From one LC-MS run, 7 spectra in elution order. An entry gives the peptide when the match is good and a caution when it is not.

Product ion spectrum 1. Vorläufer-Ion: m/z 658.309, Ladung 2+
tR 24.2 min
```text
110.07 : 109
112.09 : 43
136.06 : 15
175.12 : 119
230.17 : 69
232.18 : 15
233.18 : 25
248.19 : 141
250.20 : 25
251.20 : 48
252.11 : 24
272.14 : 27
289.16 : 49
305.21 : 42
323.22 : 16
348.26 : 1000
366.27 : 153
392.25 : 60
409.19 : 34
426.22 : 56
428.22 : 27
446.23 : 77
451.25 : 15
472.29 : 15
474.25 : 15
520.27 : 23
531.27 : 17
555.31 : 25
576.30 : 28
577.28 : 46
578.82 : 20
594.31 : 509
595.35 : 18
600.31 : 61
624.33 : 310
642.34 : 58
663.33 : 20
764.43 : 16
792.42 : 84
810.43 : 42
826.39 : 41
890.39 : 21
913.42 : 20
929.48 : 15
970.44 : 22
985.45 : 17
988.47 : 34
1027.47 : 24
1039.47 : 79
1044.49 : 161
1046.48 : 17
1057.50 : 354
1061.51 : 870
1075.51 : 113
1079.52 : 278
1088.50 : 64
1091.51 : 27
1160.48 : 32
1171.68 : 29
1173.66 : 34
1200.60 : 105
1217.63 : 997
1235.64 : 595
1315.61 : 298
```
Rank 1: [TMTpro]-SYS[Phospho]PAHNR, probability 0.99
Peak annotations:
| m/z | ion |
|---|---|
| 594.31 | y5 |
| 624.33 | b3-H3PO4 |
| 1315.61 | precursor |
| 175.12 | y1 |
| 110.07 | Imm-H |
| 792.42 | b5-H3PO4 |
| 392.25 | b1 |
| 426.22 | y3 |
| 289.16 | y2 |
| 577.28 | y5-NH3 |
| 112.09 | Imm-R-NH3 |
| 305.21 | whole tag |
| 826.39 | y7-H3PO4 |
| 409.19 | y3-NH3 |
| 272.14 | y2-NH3 |
| 555.31 | b2 |
| 890.39 | b5 |
| 663.33 | y6-H3PO4 |
| 929.48 | b6-H3PO4 |

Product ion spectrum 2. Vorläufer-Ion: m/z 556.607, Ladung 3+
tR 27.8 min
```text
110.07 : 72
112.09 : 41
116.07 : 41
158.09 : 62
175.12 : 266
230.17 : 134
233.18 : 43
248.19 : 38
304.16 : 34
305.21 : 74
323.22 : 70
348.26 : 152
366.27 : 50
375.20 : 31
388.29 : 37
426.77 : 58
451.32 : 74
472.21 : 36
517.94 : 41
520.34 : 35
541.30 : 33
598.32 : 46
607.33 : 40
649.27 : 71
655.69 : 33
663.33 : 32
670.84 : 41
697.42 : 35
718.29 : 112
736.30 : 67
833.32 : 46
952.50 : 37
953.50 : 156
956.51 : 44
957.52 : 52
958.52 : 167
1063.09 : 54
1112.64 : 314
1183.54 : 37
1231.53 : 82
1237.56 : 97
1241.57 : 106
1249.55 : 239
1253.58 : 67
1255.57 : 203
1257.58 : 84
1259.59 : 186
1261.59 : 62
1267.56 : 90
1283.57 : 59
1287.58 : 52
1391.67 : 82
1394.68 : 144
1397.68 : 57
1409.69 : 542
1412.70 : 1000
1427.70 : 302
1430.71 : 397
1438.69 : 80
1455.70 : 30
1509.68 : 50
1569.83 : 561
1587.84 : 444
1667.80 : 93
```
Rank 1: [TMTpro]-K[TMTpro]DS[Phospho]C[Carbamidomethyl]NAER, probability 0.90
Taxon: Rattus norvegicus
Peak annotations:
| m/z | ion |
|---|---|
| 175.12 | y1 |
| 718.29 | y6-H3PO4 |
| 1667.80 | precursor |
| 305.21 | whole tag |
| 649.27 | y5 |
| 158.09 | y1-NH3 |
| 426.77 | b2^2+ |
| 598.32 | b5-H3PO4^2+ |
| 833.32 | y7-H3PO4 |
| 112.09 | Imm-R-NH3 |
| 472.21 | y4-NH3 |
| 304.16 | y2 |
| 541.30 | b4-H3PO4^2+ |
| 375.20 | y3 |

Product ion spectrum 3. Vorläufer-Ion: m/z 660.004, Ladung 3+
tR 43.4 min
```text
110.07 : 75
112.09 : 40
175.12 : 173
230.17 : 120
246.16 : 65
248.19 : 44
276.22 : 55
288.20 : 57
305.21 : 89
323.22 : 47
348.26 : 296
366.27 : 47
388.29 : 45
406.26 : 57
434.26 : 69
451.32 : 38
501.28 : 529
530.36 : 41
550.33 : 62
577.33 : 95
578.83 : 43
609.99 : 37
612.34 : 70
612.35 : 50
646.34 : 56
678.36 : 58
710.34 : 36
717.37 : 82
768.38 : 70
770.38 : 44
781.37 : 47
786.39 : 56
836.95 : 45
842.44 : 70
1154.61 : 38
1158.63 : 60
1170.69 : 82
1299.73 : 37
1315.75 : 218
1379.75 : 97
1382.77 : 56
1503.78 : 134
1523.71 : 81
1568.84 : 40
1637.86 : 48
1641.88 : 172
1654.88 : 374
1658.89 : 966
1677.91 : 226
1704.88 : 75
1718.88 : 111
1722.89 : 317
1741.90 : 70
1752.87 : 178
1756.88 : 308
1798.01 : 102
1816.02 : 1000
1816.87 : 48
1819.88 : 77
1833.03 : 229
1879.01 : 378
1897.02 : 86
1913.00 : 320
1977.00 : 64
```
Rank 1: [TMTpro]-EM[Oxidation]EAPK[TMTpro]S[Phospho]PGTAR, probability 0.90
Taxon: Rattus norvegicus
Peak annotations:
| m/z | ion |
|---|---|
| 501.28 | y5 |
| 175.12 | y1 |
| 1379.75 | b7-H3PO4 |
| 305.21 | whole tag |
| 1170.69 | y9-H3PO4 |
| 717.37 | b4-CH4SO |
| 434.26 | b1 |
| 246.16 | y2 |
| 550.33 | y8-H3PO4^2+ |
| 406.26 | a1 |
| 646.34 | b3-CH4SO |
| 781.37 | b4 |
| 112.09 | Imm-R-NH3 |
| 1299.73 | y10-H3PO4 |
| 710.34 | b3 |

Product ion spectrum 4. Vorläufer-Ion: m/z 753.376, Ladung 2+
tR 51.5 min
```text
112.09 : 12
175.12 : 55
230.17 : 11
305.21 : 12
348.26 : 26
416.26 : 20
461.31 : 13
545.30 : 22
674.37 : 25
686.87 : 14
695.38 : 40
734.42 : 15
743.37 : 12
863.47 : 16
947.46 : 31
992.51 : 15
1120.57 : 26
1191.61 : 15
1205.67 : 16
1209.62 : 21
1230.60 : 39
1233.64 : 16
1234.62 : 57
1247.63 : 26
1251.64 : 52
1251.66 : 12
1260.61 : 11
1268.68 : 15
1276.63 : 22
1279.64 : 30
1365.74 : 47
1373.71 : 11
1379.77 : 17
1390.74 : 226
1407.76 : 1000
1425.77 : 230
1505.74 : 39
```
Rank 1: [TMTpro]-RGFS[Phospho]EEQLR, probability 0.90
Taxon: Rattus norvegicus
Peak annotations:
| m/z | ion |
|---|---|
| 175.12 | y1 |
| 1505.74 | precursor |
| 947.46 | y8-H3PO4 |
| 1120.57 | b7-H3PO4 |
| 545.30 | y4 |
| 416.26 | y3 |
| 863.47 | b5-H3PO4 |
| 1233.64 | b8-H3PO4 |
| 992.51 | b6-H3PO4 |
| 734.42 | b4-H3PO4 |
| 461.31 | b1 |
| 112.09 | Imm-R-NH3 |
| 743.37 | y6-H3PO4 |
| 305.21 | whole tag |

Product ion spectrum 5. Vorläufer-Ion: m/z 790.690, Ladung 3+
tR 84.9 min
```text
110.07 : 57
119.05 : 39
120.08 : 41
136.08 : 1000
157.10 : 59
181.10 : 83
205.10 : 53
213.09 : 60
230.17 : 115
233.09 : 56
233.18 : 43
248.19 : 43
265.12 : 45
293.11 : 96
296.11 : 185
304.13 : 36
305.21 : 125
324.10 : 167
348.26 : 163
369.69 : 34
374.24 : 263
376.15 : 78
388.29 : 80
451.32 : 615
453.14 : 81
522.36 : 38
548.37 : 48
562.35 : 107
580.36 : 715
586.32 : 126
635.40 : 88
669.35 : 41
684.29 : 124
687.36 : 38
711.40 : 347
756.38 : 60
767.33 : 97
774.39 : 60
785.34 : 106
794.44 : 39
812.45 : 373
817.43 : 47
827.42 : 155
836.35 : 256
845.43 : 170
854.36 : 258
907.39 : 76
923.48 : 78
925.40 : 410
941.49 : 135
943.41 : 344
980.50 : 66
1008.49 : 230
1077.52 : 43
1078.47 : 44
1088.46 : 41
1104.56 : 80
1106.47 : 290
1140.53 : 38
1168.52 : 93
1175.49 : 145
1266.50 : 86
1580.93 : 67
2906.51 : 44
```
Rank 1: [TMTpro]-S[Phospho]PDTSAYC[Carbamidomethyl]YETMEK[TMTpro], probability 0.99
Taxon: Rattus norvegicus
Peak annotations:
| m/z | ion |
|---|---|
| 136.08 | Imm-Y |
| 580.36 | y2 |
| 451.32 | y1 |
| 925.40 | b6-H2O |
| 812.45 | y4 |
| 711.40 | y3 |
| 943.41 | b6 |
| 1106.47 | b7 |
| 854.36 | b5-H2O |
| 1008.49 | b7-H3PO4 |
| 296.11 | internal YC[Carbamidomethyl]-CO |
| 845.43 | b6-H3PO4 |
| 324.10 | internal YC[Carbamidomethyl] |
| 941.49 | y5 |
| 586.32 | b3-H3PO4 |
| 305.21 | whole tag |
| 684.29 | b3 |
| 562.35 | y2-H2O |
| 785.34 | b4 |
| 767.33 | b4-H2O |
| 293.11 | internal YE |
| 1168.52 | b8-H3PO4 |
| 1266.50 | b8 |
| 453.14 | internal C[Carbamidomethyl]YE |
| 1104.56 | y6 |
| 923.48 | y5-H2O |
| 213.09 | internal PD |
| 774.39 | b5-H3PO4 |
| 265.12 | internal YE-CO |
| 1078.47 | a7 |
| 1088.46 | b7-H2O |
| 794.44 | y4-H2O |
| 687.36 | b4-H3PO4 |

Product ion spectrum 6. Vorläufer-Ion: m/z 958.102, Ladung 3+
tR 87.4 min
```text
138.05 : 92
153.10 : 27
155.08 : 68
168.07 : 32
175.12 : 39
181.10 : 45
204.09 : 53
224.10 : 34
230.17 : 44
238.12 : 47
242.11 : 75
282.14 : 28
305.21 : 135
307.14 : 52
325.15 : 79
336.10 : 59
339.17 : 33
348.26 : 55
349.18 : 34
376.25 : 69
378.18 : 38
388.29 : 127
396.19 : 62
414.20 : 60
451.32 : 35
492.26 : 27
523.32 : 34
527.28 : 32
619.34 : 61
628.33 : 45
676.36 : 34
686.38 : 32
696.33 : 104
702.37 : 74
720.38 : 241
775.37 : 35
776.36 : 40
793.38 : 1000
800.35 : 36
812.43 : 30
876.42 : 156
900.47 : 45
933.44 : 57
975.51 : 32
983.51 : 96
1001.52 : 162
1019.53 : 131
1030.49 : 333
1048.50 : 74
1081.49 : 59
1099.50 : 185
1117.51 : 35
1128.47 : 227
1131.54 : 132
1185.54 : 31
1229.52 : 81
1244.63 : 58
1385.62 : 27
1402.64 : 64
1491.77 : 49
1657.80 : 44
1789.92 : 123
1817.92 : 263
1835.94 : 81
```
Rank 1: [TMTpro]-SGTST[Phospho]PTTPGSTAITPGT[Phospho]PPSYSSR, probability 0.30; or [TMTpro]-SGTS[Phospho]TPTTPGSTAITPGT[Phospho]PPSYSSR, probability 0.25; or [TMTpro]-S[Phospho]GTSTPTTPGSTAITPGT[Phospho]PPSYSSR, probability 0.20; or [TMTpro]-SGT[Phospho]STPTTPGSTAITPGT[Phospho]PPSYSSR, probability 0.10
Same sequence; the site is what is uncertain.
Taxon: Rattus norvegicus
Peak annotations, assuming the first:
| m/z | ion |
|---|---|
| 793.38 | y7 |
| 1030.49 | y10-H3PO4 |
| 720.38 | b5-H3PO4 |
| 1128.47 | y10 |
| 1099.50 | b8-H2O |
| 876.42 | y8-H3PO4 |
| 305.21 | whole tag |
| 1131.54 | y11-H3PO4 |
| 1019.53 | b8-H3PO4 |
| 696.33 | y6 |
| 1229.52 | y11 |
| 242.11 | internal PGS |
| 155.08 | internal PG |
| 619.34 | b4-H2O |
| 414.20 | internal PGSTA |
| 336.10 | internal PGT[Phospho] |
| 1244.63 | y12-H3PO4 |
| 933.44 | y9-H3PO4 |
| 1657.80 | y17-H3PO4 |
| 776.36 | y7-NH3 |
| 175.12 | y1 |
| 800.35 | b5-H2O |
| 1117.51 | b8 |
| 775.37 | y7-H2O |
| 224.10 | internal PGS-H2O |
| 349.18 | y3 |
| 527.28 | internal PGSTAI |
| 282.14 | internal PPS |

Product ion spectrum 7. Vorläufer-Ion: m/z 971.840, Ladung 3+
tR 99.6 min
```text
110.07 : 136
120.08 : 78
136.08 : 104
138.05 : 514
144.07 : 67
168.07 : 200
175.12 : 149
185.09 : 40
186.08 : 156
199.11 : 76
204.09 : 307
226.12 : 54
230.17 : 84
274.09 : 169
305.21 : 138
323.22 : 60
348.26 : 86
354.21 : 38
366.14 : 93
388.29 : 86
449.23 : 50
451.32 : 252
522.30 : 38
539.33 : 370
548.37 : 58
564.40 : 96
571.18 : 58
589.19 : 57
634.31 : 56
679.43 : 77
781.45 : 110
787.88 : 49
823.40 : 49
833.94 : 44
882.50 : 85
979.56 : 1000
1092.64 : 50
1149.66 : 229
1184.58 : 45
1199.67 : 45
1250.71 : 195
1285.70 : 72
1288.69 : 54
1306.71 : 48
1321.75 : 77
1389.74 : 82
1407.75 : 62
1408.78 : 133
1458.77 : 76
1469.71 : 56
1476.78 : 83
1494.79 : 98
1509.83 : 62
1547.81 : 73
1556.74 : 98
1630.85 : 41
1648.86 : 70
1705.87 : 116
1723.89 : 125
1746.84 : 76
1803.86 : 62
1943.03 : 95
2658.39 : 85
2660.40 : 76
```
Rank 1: [TMTpro]-RVSS[Phospho]TWTTTTSATGLPTLEPAPVR, probability 0.40; or [TMTpro]-RVS[Phospho]STWTTTTSATGLPTLEPAPVR, probability 0.20; or [TMTpro]-RVSST[Phospho]WTTTTSATGLPTLEPAPVR, probability 0.20; or [TMTpro]-RVSSTWT[Phospho]TTTSATGLPTLEPAPVR, probability 0.05
Same sequence; the site is what is uncertain.
Taxon: Rattus norvegicus
Peak annotations, assuming the first:
| m/z | ion |
|---|---|
| 979.56 | y9 |
| 539.33 | y5 |
| 1149.66 | y11 |
| 1250.71 | y12 |
| 175.12 | y1 |
| 305.21 | whole tag |
| 1408.78 | y14 |
| 1723.89 | b14-H3PO4 |
| 781.45 | y7 |
| 1494.79 | b11-H3PO4 |
| 882.50 | y8 |
| 1321.75 | y13 |
| 199.11 | internal PT |
| 1746.84 | b13-H2O |
| 1407.75 | b10-H3PO4 |
| 1509.83 | y15 |
| 1803.86 | b14-H2O |
| 449.23 | b5-H2O^2+ |
| 1092.64 | y10 |
| 787.88 | b11-H2O^2+ |
| 823.40 | b12-H2O^2+ |
| 1306.71 | b9-H3PO4 |
| 1184.58 | b7-H2O |
| 833.94 | b13-H3PO4^2+ |
| 354.21 | y3-NH3 |
| 522.30 | y5-NH3 |

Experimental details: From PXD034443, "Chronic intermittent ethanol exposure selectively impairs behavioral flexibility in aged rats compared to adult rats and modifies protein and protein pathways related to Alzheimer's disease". The sample was taken from Rattus norvegicus. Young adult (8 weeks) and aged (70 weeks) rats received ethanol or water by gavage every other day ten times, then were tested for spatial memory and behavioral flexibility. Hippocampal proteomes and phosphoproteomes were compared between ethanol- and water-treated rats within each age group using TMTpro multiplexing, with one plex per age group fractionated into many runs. Recorded for this sample: material: hippocampus; time: aged (70 weeks old at start); extract: phosphopeptide enrichment; tmt mix: ethanol gavage and water gavage rats; fraction: 5. Peptides were generated by digestion with trypsin. Run on Q Exactive HF.